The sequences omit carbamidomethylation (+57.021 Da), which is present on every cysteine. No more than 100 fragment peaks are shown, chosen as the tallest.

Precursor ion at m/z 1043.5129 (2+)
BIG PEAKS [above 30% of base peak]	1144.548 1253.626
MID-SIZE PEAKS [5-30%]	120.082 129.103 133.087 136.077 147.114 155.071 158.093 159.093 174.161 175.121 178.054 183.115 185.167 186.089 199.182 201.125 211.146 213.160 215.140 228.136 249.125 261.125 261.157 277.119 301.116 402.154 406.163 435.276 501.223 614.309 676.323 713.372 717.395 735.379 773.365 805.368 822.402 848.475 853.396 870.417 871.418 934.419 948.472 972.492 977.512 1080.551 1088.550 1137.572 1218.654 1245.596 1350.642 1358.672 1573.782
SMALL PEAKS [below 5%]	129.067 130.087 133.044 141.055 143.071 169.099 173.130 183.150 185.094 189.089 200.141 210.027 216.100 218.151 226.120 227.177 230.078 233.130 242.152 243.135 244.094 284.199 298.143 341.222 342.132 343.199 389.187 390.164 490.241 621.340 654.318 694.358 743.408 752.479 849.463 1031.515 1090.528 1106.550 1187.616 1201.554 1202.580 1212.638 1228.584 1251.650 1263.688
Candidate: LVANDSQLTPLEEWSNNR - very strong, 99%
Modified residues: none
Molecular formula: C89H140N26O32
Calculated monoisotopic mass: 2085.0127 Da
Explained intensity: 23%
Bonds covered: 11 of 17
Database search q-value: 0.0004
Source protein: Outer kinetochore KNL1 complex subunit KNL1 (KNL1, Q8NG31)
Precursor neutral mass: 2085.011 Da
Peak labels:
158.09 y1-NH3+
159.09 immonium W
175.12 y1+
185.17 a2+
213.16 b2+
284.20 b3+
301.12 AND internal
343.20 QLT internal
490.24 y4+
676.32 y5+
805.37 y6+
934.42 y7+
1144.55 y9+
1228.58 y10-NH3+
1245.60 y10+
1358.67 y11+
1573.78 y13+

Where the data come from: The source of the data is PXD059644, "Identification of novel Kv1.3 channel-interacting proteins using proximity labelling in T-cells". The sample was obtained from Homo sapiens. Proximity-labelling proteomics to find proteins interacting with the Kv1.3 potassium channel in Jurkat T cells. TurboID was fused to the N or C terminus of Kv1.3, or to a C-terminal fusion lacking the PDZ-binding motif, and stably expressed. Biotinylated proteins (streptavidin pull-down) and whole-cell proteomes were compared with untransduced control cells (n=3 per group). Recorded for this sample: strain: Jurkat clone E6-1; material: cells; medium: RPMI-1640 with 10% FBS. Peptides were generated by digestion with trypsin. What were the spectra measured on? Q Exactive. Charge deconvolution was applied to those fragments whose charge was readable.